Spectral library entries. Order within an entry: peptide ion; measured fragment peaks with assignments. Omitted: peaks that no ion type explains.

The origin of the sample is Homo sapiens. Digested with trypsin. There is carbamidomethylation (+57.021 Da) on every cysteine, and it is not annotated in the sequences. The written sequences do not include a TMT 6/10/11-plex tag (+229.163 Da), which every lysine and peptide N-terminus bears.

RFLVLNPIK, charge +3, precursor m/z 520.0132
230.170 ... 27 tag ion
359.253 ... 37 y1-NH3
376.276 ... 100 y1
489.356 ... 33 y2
516.319 ... 18 b2-NH3
586.411 ... 93 y3
629.391 ... 19 b3-NH3
646.434 ... 25 b3
745.496 ... 29 b4
Estimated probability: 98%